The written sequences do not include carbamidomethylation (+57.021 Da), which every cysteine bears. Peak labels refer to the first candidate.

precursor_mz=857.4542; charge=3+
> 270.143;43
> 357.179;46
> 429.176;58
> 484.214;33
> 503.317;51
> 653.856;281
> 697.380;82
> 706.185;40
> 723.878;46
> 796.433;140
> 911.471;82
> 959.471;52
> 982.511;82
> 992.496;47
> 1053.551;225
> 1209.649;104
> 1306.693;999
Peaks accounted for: 697.380 [y6], 796.433 [y7], 911.471 [y8], 982.511 [y9], 1053.551 [y10], 1209.649 [y12], 1306.693 [y13], 653.856 [y13++], 992.496 [y19++], 357.179 [int(VAAD)]
Rank 1: VSSLSLYDIANTPGVAADVGHINTR, 90%
Modified residues: none
Mass error: +10.6 ppm
Share of listed intensity explained: 87%
Cleavages seen: 8 of 24
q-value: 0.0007
Precursor neutral mass: 2569.341 Da
Cleavage: one end was not made by the enzyme

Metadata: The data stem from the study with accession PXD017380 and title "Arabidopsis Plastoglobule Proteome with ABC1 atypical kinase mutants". The material is from Arabidopsis thaliana. Sample details: strain: Col-0; time: 2.5 weeks growth; medium: soil, 16 hour photoperiod. Digestion enzyme: trypsin. Data acquired on Q Exactive.